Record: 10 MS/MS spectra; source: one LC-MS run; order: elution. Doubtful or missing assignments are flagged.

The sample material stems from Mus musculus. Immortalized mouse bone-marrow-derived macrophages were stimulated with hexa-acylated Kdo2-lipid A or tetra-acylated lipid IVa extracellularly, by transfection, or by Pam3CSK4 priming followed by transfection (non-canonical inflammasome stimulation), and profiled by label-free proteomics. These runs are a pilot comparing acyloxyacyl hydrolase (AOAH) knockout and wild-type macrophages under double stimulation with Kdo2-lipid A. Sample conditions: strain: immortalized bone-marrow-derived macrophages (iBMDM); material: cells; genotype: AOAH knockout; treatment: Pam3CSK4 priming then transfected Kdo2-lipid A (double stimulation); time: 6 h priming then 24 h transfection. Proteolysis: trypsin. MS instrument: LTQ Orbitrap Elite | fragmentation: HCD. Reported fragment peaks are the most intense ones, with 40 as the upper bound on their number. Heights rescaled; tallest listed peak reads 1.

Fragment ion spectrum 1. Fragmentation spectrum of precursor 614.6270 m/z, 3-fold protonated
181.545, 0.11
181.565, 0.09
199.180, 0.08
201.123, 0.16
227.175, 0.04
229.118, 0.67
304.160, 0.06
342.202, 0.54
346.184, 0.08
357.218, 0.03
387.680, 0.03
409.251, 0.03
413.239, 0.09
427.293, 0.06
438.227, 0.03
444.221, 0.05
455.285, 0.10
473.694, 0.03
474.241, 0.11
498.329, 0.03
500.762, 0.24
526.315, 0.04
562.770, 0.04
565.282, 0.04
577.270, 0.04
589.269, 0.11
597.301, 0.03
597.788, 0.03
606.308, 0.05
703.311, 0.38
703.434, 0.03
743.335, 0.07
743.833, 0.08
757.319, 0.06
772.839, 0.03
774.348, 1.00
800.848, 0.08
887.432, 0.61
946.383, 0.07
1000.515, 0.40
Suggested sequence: IKDPDAAK(cam)PEDWDER, unlikely, 25% or IKDPD(cam)AAKPEDWDER, unlikely, 10% or other, likely, 65%
Localization is not certain.
Fragment annotation for the first candidate: 304.160 y2+ | 357.218 b3+ | 473.694 y7++ | 743.335 y12++ | 743.833 y12++ M+1 | 800.848 y13++ | 946.383 y7+

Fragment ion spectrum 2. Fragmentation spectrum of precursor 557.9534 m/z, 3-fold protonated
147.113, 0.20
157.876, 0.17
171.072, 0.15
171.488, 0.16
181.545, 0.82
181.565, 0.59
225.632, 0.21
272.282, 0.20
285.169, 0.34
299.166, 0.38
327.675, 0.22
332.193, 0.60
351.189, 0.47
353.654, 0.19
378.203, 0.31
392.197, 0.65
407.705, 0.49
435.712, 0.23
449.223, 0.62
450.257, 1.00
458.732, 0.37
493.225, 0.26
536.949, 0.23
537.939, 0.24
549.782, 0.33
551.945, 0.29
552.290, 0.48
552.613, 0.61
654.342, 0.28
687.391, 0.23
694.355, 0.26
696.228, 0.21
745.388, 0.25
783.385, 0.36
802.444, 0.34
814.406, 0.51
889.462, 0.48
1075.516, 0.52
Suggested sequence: (cam)-RHVFGESDELIGQK, likely, 65% or RH(cam)VFGESDELIGQK, unlikely, 10% or other, unlikely, 25%
Localization is not certain.
Fragment annotation for the first candidate: 147.113 y1+ | 225.632 b3++ | 299.166 b4++ | 327.675 b5++ | 332.193 y3+ | 351.189 b2+ | 392.197 b6++ | 435.712 b7++ | 450.257 b3+ | 493.225 b8++ | 551.945 prec-H2O+++ | 654.342 b5+ | 687.391 y6+ | 783.385 b6+ | 802.444 y7+ | 889.462 y8+ | 1075.516 y10+

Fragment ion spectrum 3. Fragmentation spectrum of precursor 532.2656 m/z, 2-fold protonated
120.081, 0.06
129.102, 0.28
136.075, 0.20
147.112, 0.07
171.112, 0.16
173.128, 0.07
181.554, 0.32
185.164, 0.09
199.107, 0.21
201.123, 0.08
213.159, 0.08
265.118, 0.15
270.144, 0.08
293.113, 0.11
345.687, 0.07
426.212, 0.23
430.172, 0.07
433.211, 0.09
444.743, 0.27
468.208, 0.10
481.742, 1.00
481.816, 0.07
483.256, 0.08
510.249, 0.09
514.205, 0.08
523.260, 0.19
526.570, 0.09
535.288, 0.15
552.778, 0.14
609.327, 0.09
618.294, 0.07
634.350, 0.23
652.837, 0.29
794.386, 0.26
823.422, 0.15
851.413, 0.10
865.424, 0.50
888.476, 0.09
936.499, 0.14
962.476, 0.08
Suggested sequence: TPAC(cam)VSFGPK, confident, 99%
Mass error: -0.2 ppm
Intensity explained: 51%
From protein: Heat shock 70 kDa protein 4 (Hspa4, Q61316)
Fragment annotation: 120.081 imm F | 129.102 y1-H2O+ | 147.112 y1+ | 171.112 a2+ | 199.107 b2+ | 270.144 b3+ | 430.172 b4+ | 433.211 y8++ | 481.742 y9++ | 523.260 prec-H2O++ | 535.288 y5+ | 634.350 y6+ | 794.386 y7+ | 865.424 y8+ | 962.476 y9+

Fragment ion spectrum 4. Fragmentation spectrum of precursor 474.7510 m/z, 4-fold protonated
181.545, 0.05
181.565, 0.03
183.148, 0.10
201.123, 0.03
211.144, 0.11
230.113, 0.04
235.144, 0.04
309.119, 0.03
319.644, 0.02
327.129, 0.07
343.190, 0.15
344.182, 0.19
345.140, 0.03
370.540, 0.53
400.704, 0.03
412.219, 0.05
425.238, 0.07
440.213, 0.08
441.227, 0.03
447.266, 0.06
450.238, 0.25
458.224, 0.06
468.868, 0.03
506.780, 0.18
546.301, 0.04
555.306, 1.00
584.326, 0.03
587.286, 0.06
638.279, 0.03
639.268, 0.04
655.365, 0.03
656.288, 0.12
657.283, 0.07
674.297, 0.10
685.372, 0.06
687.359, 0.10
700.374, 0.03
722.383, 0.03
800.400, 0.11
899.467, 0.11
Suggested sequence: ETNLESLPLVDTHSK(cam)R, likely, 70% or other, unlikely, 30%
Fragment annotation: 183.148 int(LP-CO) | 201.123 int(SL) | 211.144 int(LP) | 327.129 b3-H2O+ | 343.190 y5++ | 345.140 b3+ | 370.540 y9+++ | 400.704 y6++ | 425.238 int(PLVD) | 440.213 b4-H2O+ | 447.266 y3+ | 450.238 y7++ | 458.224 b4+ | 506.780 y8++ | 546.301 y9-H2O++ | 555.306 y9++ | 584.326 y4+ | 655.365 y11++ | 656.288 b6-H2O+ | 674.297 b6+ | 685.372 y5+ | 800.400 y6+ | 899.467 y7+

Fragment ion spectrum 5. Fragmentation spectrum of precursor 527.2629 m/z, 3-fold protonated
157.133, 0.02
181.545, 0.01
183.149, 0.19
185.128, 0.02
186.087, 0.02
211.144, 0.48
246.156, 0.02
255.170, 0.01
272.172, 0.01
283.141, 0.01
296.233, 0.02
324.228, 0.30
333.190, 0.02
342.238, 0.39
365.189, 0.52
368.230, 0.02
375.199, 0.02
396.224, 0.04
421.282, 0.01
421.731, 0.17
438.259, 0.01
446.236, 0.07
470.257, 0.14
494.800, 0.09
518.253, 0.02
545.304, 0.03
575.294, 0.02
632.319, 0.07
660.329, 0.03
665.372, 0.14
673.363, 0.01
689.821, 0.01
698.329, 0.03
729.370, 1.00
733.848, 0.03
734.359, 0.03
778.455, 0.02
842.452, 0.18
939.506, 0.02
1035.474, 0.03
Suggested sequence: LAEKYEWDVAEAR, probable, 90%
Mass error: -0.6 ppm
Intensity explained: 7%
From protein: Elongation factor 2 (Eef2, P58252)
Fragment annotation: 157.133 a2+ | 185.128 b2+ | 246.156 y2+ | 375.199 y3+ | 446.236 y4+ | 545.304 y5+ | 660.329 y6+ | 689.821 y11-NH3++ | 698.329 y11++ | 733.848 y12++ | 1035.474 b8+

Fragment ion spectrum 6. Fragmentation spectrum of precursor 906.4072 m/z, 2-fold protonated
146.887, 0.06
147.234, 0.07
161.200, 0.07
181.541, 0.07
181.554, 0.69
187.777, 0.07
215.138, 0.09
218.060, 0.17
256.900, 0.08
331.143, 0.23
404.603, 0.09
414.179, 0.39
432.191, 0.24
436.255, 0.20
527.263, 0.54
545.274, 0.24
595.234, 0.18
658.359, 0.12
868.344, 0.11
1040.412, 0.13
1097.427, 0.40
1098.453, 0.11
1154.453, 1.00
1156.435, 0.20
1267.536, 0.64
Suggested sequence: GC(cam)ITIIGGGDTATC(cam)C(cam)AK(cam), unlikely, 25% or GC(cam)ITIIGGGD(cam)TATC(cam)C(cam)AK, unlikely, 5% or other, likely, 70%
Localization is not certain.
Fragment annotation for the first candidate: 215.138 int(IT) | 218.060 b2+ | 331.143 b3+ | 414.179 b4-H2O+ | 432.191 b4+ | 527.263 b5-H2O+ | 545.274 b5+ | 595.234 y4+ | 658.359 b6+ | 1040.412 y9+ | 1097.427 y10+ | 1154.453 y11+ | 1267.536 y12+

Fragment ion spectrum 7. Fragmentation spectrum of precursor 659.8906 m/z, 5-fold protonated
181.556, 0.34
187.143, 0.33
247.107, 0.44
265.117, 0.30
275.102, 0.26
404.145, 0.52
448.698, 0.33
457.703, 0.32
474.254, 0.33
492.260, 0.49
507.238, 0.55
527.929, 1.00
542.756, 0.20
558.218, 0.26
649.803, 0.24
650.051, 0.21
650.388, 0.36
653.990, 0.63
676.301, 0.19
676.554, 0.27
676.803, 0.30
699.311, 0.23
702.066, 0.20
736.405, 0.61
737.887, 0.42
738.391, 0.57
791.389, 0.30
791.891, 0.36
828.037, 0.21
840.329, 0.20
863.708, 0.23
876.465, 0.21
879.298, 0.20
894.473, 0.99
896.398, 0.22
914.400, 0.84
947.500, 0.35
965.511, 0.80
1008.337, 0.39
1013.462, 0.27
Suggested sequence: EYEATLEEC(cam)C(cam)AKDDP(ox)HAC(cam)YSTVFDKLK, unlikely, 20% or EYEATLEEC(cam)C(cam)AKDDPH(ox)AC(cam)YSTVFDKLK, unlikely, 20% or other, possible, 60%
Localization is not certain.
Fragment annotation for the first candidate: 265.117 a2+ | 275.102 b2-H2O+ | 404.145 b3-H2O+ | 527.929 y13+++ | 650.388 y5+ | 791.389 y13++ | 791.891 y13++ M+1 | 863.708 y21+++

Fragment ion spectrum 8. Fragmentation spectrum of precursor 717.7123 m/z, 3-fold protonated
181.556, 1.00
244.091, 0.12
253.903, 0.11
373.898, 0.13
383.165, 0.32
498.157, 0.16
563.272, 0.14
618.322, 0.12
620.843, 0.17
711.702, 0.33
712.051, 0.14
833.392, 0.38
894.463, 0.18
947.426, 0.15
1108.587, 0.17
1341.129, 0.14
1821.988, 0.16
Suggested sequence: HSQFIGYPITLYLEK(cam)ER, unlikely, 20% or HSQFIGYPITLYLE(cam)KER, unlikely, 10% or HSQFIGYPITLYLEKE(cam)R, unlikely, 10% or other, possible, 60%
Localization is not certain.
Fragment annotation for the first candidate: 618.322 y4+ | 711.702 prec-H2O+++ | 712.051 prec-NH3+++ | 833.392 b7+ | 894.463 y6+ | 1108.587 y8+

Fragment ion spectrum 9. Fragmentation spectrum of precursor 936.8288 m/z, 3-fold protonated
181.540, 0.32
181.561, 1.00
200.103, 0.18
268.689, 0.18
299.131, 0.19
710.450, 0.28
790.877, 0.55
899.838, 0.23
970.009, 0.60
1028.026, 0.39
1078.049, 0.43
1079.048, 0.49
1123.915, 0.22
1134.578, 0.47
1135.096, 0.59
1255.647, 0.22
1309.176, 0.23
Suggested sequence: AQVEIITDGEEP(ox)AEM(ox)IQVLGPKPALK, unlikely, 30% or other, likely, 70%
Fragment annotation: 200.103 b2+ | 710.450 y7+ | 970.009 y18++ | 1078.049 y20++ | 1134.578 y21++ | 1255.647 y23++

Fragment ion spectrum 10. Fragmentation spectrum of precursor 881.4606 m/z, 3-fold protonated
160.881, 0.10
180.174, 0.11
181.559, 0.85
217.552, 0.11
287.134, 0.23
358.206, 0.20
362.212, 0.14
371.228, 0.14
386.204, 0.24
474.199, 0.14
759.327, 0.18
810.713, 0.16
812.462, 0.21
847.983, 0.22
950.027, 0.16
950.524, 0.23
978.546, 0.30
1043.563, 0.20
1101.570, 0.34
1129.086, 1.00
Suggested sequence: ATNVGDEGGFAPNILENKEALELLK, probable, 90%
Mass error: +0.0 ppm
Intensity explained: 53%
From protein: Alpha-enolase (Eno1, P17182)
Fragment annotation: 287.134 b3+ | 358.206 a4+ | 386.204 b4+ | 812.462 y14++ | 847.983 y15++ | 950.027 y17++ | 950.524 y17++ M+1 | 978.546 y18++ | 1129.086 y21++